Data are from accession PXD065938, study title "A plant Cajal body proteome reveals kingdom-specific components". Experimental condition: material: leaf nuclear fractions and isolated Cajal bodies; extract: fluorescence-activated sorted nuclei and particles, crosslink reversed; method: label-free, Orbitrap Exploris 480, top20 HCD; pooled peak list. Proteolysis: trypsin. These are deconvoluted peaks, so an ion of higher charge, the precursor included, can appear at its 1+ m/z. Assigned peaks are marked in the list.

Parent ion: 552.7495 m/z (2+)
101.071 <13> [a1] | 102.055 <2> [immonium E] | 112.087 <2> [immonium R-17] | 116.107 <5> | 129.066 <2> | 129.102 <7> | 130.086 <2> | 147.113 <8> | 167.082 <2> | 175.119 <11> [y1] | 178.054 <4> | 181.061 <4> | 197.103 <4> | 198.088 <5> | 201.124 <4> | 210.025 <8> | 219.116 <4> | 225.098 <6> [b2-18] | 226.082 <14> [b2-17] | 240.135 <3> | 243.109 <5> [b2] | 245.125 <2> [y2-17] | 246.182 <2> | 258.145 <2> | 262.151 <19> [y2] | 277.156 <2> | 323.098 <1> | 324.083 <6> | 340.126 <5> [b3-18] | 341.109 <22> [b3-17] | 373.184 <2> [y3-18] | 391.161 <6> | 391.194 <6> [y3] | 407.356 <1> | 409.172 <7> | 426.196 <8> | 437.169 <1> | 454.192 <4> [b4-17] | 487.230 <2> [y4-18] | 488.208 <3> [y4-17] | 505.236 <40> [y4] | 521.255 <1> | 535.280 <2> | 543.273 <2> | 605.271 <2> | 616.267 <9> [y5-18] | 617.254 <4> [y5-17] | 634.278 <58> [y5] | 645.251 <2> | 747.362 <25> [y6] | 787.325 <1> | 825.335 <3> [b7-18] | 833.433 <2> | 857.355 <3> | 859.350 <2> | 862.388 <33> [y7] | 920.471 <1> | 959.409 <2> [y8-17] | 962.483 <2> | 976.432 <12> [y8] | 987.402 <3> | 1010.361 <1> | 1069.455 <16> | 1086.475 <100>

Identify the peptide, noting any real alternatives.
{"QNDLENESR": "secure"}

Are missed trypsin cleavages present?
None present.

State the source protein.
Nuclear matrix constituent protein 1-like protein isoform X1 (LOC104233303, A0A1U7X2D8, Nicotiana sylvestris), residues 275 to 283; the same sequence is also encoded elsewhere (other genes: 1).

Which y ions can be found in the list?
y1, y2, y3, y4, y5, y6, y7 and y8.

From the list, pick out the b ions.
b2.